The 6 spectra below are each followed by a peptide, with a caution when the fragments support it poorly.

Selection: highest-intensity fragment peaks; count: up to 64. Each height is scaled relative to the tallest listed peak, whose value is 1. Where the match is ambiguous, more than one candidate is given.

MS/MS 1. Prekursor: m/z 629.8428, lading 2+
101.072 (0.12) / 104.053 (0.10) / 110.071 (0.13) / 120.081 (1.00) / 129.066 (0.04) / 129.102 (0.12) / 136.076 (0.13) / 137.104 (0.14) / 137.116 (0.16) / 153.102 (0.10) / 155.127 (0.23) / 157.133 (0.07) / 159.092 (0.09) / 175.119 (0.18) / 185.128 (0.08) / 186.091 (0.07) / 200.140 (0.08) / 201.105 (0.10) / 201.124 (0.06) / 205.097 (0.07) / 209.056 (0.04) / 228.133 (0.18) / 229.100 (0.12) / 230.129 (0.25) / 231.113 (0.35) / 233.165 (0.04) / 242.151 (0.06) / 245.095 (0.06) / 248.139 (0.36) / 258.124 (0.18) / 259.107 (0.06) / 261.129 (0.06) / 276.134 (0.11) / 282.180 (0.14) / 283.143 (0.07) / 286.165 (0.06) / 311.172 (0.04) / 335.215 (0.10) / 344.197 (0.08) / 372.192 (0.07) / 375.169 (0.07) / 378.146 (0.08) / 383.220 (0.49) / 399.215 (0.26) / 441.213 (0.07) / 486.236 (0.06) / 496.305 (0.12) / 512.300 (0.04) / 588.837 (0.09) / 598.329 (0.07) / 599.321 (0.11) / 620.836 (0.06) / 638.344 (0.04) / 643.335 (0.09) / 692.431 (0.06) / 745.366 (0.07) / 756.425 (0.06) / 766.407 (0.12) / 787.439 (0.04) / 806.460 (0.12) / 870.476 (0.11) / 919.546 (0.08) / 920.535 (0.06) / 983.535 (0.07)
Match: QFINLM(+15.99)LPMK(+8.01) 0.99
Monoisotopic mass: 1257.6705 Da
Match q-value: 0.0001
Organism: Homo sapiens
Ions assigned:
101.072 (0.12) a1 / 104.053 (0.10) M immonium / 110.071 (0.13) ? / 120.081 (1.00) F immonium / 129.066 (0.04) ? / 129.102 (0.12) ? / 136.076 (0.13) ? / 137.104 (0.14) ? / 137.116 (0.16) y1-H2O / 153.102 (0.10) ? / 155.127 (0.23) y1 / 157.133 (0.07) ? / 159.092 (0.09) ? / 175.119 (0.18) ? / 185.128 (0.08) ? / 186.091 (0.07) ? / 200.140 (0.08) int(IN-CO) / 201.105 (0.10) int(PM-CO) / 201.124 (0.06) ? / 205.097 (0.07) ? / 209.056 (0.04) ? / 228.133 (0.18) int(IN) / 229.100 (0.12) int(PM) / 230.129 (0.25) ? / 231.113 (0.35) ? / 233.165 (0.04) ? / 242.151 (0.06) ? / 245.095 (0.06) ? / 248.139 (0.36) a2 / 258.124 (0.18) b2-H2O / 259.107 (0.06) b2-NH3 / 261.129 (0.06) int(LM(+15.99)) / 276.134 (0.11) b2 / 282.180 (0.14) ? / 283.143 (0.07) ? / 286.165 (0.06) y2 / 311.172 (0.04) ? / 335.215 (0.10) ? / 344.197 (0.08) ? / 372.192 (0.07) b3-NH3 / 375.169 (0.07) int(NLM(+15.99)) / 378.146 (0.08) ? / 383.220 (0.49) y3 / 399.215 (0.26) ? / 441.213 (0.07) ? / 486.236 (0.06) b4-NH3 / 496.305 (0.12) y4 / 512.300 (0.04) ? / 588.837 (0.09) ? / 598.329 (0.07) b5-H2O / 599.321 (0.11) b5-NH3 / 620.836 (0.06) precursor-H2O++ / 638.344 (0.04) ? / 643.335 (0.09) y5 / 692.431 (0.06) ? / 745.366 (0.07) b6-H2O / 756.425 (0.06) y6 / 766.407 (0.12) ? / 787.439 (0.04) ? / 806.460 (0.12) ? / 870.476 (0.11) y7 / 919.546 (0.08) ? / 920.535 (0.06) ? / 983.535 (0.07) y8

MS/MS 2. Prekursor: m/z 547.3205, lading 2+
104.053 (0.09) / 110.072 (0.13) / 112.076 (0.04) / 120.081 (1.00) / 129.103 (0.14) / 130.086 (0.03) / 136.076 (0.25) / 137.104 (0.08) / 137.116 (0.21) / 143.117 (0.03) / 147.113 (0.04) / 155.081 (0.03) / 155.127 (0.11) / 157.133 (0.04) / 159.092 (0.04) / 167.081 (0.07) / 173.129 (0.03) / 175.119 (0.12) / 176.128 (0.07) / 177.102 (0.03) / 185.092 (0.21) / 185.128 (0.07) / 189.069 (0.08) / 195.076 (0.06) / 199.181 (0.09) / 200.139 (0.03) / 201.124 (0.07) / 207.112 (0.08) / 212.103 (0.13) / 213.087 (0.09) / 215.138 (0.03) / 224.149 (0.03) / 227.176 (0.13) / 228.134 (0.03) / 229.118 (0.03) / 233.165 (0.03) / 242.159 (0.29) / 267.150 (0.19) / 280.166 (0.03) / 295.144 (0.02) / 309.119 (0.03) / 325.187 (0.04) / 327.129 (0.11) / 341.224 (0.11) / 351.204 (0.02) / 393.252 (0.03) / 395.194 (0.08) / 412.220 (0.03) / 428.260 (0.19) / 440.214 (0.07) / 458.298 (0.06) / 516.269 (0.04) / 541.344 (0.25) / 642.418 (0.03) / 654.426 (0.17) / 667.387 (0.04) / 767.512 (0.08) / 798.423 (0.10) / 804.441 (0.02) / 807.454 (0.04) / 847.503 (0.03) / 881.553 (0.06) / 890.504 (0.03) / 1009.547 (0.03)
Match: DPNLLLSVSK(+8.01) 0.99
Monoisotopic mass: 1092.6270 Da
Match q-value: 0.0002
Organism: Homo sapiens
Ions assigned:
104.053 (0.09) ? / 110.072 (0.13) ? / 112.076 (0.04) ? / 120.081 (1.00) ? / 129.103 (0.14) ? / 130.086 (0.03) ? / 136.076 (0.25) ? / 137.104 (0.08) ? / 137.116 (0.21) y1-H2O / 143.117 (0.03) ? / 147.113 (0.04) ? / 155.081 (0.03) ? / 155.127 (0.11) y1 / 157.133 (0.04) ? / 159.092 (0.04) ? / 167.081 (0.07) ? / 173.129 (0.03) ? / 175.119 (0.12) ? / 176.128 (0.07) ? / 177.102 (0.03) ? / 185.092 (0.21) a2 / 185.128 (0.07) ? / 189.069 (0.08) ? / 195.076 (0.06) b2-H2O / 199.181 (0.09) ? / 200.139 (0.03) ? / 201.124 (0.07) ? / 207.112 (0.08) ? / 212.103 (0.13) ? / 213.087 (0.09) b2 / 215.138 (0.03) ? / 224.149 (0.03) y2-H2O / 227.176 (0.13) ? / 228.134 (0.03) ? / 229.118 (0.03) ? / 233.165 (0.03) ? / 242.159 (0.29) y2 / 267.150 (0.19) ? / 280.166 (0.03) ? / 295.144 (0.02) ? / 309.119 (0.03) b3-H2O / 325.187 (0.04) int(PNL) / 327.129 (0.11) b3 / 341.224 (0.11) y3 / 351.204 (0.02) ? / 393.252 (0.03) ? / 395.194 (0.08) ? / 412.220 (0.03) a4 / 428.260 (0.19) y4 / 440.214 (0.07) b4 / 458.298 (0.06) ? / 516.269 (0.04) ? / 541.344 (0.25) y5 / 642.418 (0.03) ? / 654.426 (0.17) y6 / 667.387 (0.04) ? / 767.512 (0.08) y7 / 798.423 (0.10) ? / 804.441 (0.02) ? / 807.454 (0.04) ? / 847.503 (0.03) ? / 881.553 (0.06) y8 / 890.504 (0.03) ? / 1009.547 (0.03) ?

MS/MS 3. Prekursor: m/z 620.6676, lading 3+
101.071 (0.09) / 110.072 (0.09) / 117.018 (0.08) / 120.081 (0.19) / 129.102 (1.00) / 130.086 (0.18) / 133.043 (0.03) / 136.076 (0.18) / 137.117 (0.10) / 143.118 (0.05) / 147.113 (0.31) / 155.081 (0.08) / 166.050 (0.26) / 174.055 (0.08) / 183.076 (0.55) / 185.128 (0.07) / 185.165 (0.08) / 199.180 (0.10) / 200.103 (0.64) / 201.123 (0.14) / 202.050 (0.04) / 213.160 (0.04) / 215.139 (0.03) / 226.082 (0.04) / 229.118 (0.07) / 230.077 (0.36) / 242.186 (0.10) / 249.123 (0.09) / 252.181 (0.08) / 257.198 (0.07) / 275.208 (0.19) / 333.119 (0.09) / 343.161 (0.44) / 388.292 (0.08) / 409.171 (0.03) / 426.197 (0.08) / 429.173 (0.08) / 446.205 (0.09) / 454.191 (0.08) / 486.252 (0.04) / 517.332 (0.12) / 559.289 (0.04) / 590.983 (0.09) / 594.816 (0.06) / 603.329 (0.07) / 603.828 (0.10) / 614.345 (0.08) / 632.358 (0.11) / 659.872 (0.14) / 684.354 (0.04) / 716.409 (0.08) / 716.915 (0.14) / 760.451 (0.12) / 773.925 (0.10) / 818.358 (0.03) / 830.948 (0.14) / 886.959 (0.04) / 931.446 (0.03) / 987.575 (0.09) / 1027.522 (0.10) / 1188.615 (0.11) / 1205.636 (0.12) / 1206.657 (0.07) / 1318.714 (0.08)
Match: AQNDLIW(+31.99)NIKDELKK 0.90
Monoisotopic mass: 1858.9789 Da
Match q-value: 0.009
Organism: Homo sapiens
Ions assigned:
101.071 (0.09) Q immonium / 110.072 (0.09) ? / 117.018 (0.08) ? / 120.081 (0.19) ? / 129.102 (1.00) y1-H2O / 130.086 (0.18) y1-NH3 / 133.043 (0.03) ? / 136.076 (0.18) ? / 137.117 (0.10) ? / 143.118 (0.05) ? / 147.113 (0.31) y1 / 155.081 (0.08) ? / 166.050 (0.26) ? / 174.055 (0.08) ? / 183.076 (0.55) b2-NH3 / 185.128 (0.07) ? / 185.165 (0.08) ? / 199.180 (0.10) ? / 200.103 (0.64) b2 / 201.123 (0.14) int(DL-CO) / 202.050 (0.04) ? / 213.160 (0.04) ? / 215.139 (0.03) ? / 226.082 (0.04) ? / 229.118 (0.07) int(DL) / 230.077 (0.36) int(ND) / 242.186 (0.10) int(IK) / 249.123 (0.09) ? / 252.181 (0.08) ? / 257.198 (0.07) y2-H2O / 275.208 (0.19) y2 / 333.119 (0.09) int(W(+31.99)N) / 343.161 (0.44) int(NDL) / 388.292 (0.08) y3 / 409.171 (0.03) ? / 426.197 (0.08) ? / 429.173 (0.08) b4 / 446.205 (0.09) int(IW(+31.99)N) / 454.191 (0.08) ? / 486.252 (0.04) int(IKDE) / 517.332 (0.12) y4 / 559.289 (0.04) int(LIW(+31.99)N) / 590.983 (0.09) ? / 594.816 (0.06) y9-NH3++ / 603.329 (0.07) y9++ / 603.828 (0.10) y9++ isotope / 614.345 (0.08) y5-H2O / 632.358 (0.11) y5 / 659.872 (0.14) y10++ / 684.354 (0.04) ? / 716.409 (0.08) y11++ / 716.915 (0.14) y11++ isotope / 760.451 (0.12) y6 / 773.925 (0.10) y12++ / 818.358 (0.03) ? / 830.948 (0.14) y13++ / 886.959 (0.04) ? / 931.446 (0.03) ? / 987.575 (0.09) y8 / 1027.522 (0.10) ? / 1188.615 (0.11) y9-NH3 / 1205.636 (0.12) y9 / 1206.657 (0.07) ? / 1318.714 (0.08) y10

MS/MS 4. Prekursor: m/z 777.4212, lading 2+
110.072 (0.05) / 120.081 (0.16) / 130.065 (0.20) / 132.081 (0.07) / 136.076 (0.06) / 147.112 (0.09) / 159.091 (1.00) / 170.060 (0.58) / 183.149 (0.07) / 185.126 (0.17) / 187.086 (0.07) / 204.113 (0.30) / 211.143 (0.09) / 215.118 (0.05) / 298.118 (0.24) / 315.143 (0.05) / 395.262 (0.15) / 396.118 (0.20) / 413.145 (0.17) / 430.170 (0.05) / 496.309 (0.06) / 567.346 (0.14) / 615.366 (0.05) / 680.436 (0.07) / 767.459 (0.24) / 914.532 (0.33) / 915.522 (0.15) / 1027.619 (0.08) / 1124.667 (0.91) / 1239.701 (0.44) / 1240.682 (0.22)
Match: WQDPIFSLATPLR(+10.01) 0.99
Monoisotopic mass: 1552.8277 Da
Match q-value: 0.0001
Organism: Homo sapiens
Ions assigned:
110.072 (0.05) ? / 120.081 (0.16) F immonium / 130.065 (0.20) ? / 132.081 (0.07) ? / 136.076 (0.06) ? / 147.112 (0.09) ? / 159.091 (1.00) W immonium / 170.060 (0.58) ? / 183.149 (0.07) int(PI-CO) / 185.126 (0.17) y1 / 187.086 (0.07) ? / 204.113 (0.30) ? / 211.143 (0.09) int(PI) / 215.118 (0.05) ? / 298.118 (0.24) b2-NH3 / 315.143 (0.05) b2 / 395.262 (0.15) y3 / 396.118 (0.20) ? / 413.145 (0.17) b3-NH3 / 430.170 (0.05) b3 / 496.309 (0.06) y4 / 567.346 (0.14) y5 / 615.366 (0.05) ? / 680.436 (0.07) y6 / 767.459 (0.24) y7 / 914.532 (0.33) y8 / 915.522 (0.15) ? / 1027.619 (0.08) y9 / 1124.667 (0.91) y10 / 1239.701 (0.44) y11 / 1240.682 (0.22) ?

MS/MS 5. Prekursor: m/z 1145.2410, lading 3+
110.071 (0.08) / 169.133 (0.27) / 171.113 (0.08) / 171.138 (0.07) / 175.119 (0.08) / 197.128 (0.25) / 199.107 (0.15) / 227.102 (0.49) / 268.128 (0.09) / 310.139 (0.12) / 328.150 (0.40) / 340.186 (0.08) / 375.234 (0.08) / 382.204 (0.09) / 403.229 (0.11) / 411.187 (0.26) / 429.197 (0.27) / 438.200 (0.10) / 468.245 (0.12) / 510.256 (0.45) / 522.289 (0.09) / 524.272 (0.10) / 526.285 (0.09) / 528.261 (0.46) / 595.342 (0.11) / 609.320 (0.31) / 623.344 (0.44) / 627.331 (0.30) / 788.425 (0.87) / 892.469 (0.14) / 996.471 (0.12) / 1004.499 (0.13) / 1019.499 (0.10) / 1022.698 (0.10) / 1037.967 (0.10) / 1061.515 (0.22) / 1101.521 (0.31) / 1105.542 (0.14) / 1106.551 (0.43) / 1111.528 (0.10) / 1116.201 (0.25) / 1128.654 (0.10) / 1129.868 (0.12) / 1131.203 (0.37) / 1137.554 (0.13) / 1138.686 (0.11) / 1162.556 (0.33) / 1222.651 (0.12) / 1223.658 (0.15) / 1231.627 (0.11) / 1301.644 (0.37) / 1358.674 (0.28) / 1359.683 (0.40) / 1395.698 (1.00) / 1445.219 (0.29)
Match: TPEPVVPTAPELQPSTSTDQPVTSE(+57.02)PTSQVTR 0.20; else TPEPVVPTAPELQPSTSTD(+57.02)QPVTSEPTSQVTR 0.10; else TPEPVVPTAPE(+57.02)LQPSTSTDQPVTSEPTSQVTR 0.05
Ions assigned for the leading candidate:
110.071 (0.08) ? / 169.133 (0.27) ? / 171.113 (0.08) a2 / 171.138 (0.07) ? / 175.119 (0.08) y1 / 197.128 (0.25) ? / 199.107 (0.15) b2 / 227.102 (0.49) ? / 268.128 (0.09) ? / 310.139 (0.12) b3-H2O / 328.150 (0.40) b3 / 340.186 (0.08) int(PEL) / 375.234 (0.08) y3 / 382.204 (0.09) ? / 403.229 (0.11) ? / 411.187 (0.26) ? / 429.197 (0.27) ? / 438.200 (0.10) ? / 468.245 (0.12) int(PELQ) / 510.256 (0.45) ? / 522.289 (0.09) int(PEPVV) / 524.272 (0.10) b5 / 526.285 (0.09) ? / 528.261 (0.46) ? / 595.342 (0.11) a6 / 609.320 (0.31) int(PTAPEL) / 623.344 (0.44) b6 / 627.331 (0.30) ? / 788.425 (0.87) y7 / 892.469 (0.14) b9 / 996.471 (0.12) ? / 1004.499 (0.13) ? / 1019.499 (0.10) ? / 1022.698 (0.10) ? / 1037.967 (0.10) ? / 1061.515 (0.22) y9 / 1101.521 (0.31) ? / 1105.542 (0.14) ? / 1106.551 (0.43) ? / 1111.528 (0.10) ? / 1116.201 (0.25) ? / 1128.654 (0.10) ? / 1129.868 (0.12) ? / 1131.203 (0.37) ? / 1137.554 (0.13) ? / 1138.686 (0.11) ? / 1162.556 (0.33) y10 / 1222.651 (0.12) ? / 1223.658 (0.15) ? / 1231.627 (0.11) ? / 1301.644 (0.37) ? / 1358.674 (0.28) y12 / 1359.683 (0.40) y12 isotope / 1395.698 (1.00) ? / 1445.219 (0.29) ?

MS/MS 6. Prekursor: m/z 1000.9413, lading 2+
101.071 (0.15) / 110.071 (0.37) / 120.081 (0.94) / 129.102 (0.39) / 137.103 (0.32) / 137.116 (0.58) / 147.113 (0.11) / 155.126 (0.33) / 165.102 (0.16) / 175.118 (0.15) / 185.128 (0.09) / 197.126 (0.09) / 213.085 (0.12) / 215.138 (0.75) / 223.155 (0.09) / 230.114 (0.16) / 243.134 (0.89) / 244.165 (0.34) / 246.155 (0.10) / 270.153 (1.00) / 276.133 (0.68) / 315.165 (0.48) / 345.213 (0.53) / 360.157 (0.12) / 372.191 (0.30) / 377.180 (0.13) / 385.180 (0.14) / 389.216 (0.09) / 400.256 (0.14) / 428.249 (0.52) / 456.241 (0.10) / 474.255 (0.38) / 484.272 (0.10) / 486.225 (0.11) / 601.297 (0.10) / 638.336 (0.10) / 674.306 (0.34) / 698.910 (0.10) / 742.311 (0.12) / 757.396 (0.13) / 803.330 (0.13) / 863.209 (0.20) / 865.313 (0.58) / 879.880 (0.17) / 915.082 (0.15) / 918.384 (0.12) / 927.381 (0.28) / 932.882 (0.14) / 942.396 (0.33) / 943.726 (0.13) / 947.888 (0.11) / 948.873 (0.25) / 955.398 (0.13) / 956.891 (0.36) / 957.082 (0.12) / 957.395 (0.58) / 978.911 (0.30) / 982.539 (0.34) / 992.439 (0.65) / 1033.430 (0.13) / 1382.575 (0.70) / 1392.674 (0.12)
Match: ELFQTPDHTEESTTDDK(+8.01) 0.99
Monoisotopic mass: 1999.8738 Da
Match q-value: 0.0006
Organism: Homo sapiens
Ions assigned:
101.071 (0.15) Q immonium / 110.071 (0.37) H immonium / 120.081 (0.94) F immonium / 129.102 (0.39) ? / 137.103 (0.32) ? / 137.116 (0.58) y1-H2O / 147.113 (0.11) ? / 155.126 (0.33) y1 / 165.102 (0.16) ? / 175.118 (0.15) ? / 185.128 (0.09) ? / 197.126 (0.09) ? / 213.085 (0.12) ? / 215.138 (0.75) a2 / 223.155 (0.09) ? / 230.114 (0.16) ? / 243.134 (0.89) b2 / 244.165 (0.34) ? / 246.155 (0.10) ? / 270.153 (1.00) y2 / 276.133 (0.68) ? / 315.165 (0.48) ? / 345.213 (0.53) ? / 360.157 (0.12) ? / 372.191 (0.30) b3-H2O / 377.180 (0.13) int(FQT) / 385.180 (0.14) y3 / 389.216 (0.09) int(LFQ) / 400.256 (0.14) ? / 428.249 (0.52) ? / 456.241 (0.10) ? / 474.255 (0.38) ? / 484.272 (0.10) ? / 486.225 (0.11) y4 / 601.297 (0.10) b5-H2O / 638.336 (0.10) ? / 674.306 (0.34) y6 / 698.910 (0.10) ? / 742.311 (0.12) y13++ / 757.396 (0.13) ? / 803.330 (0.13) ? / 863.209 (0.20) ? / 865.313 (0.58) ? / 879.880 (0.17) y15++ / 915.082 (0.15) ? / 918.384 (0.12) ? / 927.381 (0.28) ? / 932.882 (0.14) ? / 942.396 (0.33) ? / 943.726 (0.13) ? / 947.888 (0.11) ? / 948.873 (0.25) ? / 955.398 (0.13) ? / 956.891 (0.36) ? / 957.082 (0.12) ? / 957.395 (0.58) ? / 978.911 (0.30) ? / 982.539 (0.34) ? / 992.439 (0.65) ? / 1033.430 (0.13) y9 / 1382.575 (0.70) y12 / 1392.674 (0.12) ?

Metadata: Sample: Homo sapiens. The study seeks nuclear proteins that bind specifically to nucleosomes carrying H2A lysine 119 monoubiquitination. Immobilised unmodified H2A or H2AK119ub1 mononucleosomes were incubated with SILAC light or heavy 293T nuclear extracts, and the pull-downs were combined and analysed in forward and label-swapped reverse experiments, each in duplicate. Enzyme: trypsin. The fragmentation method was HCD, and the measurements were made on Q Exactive.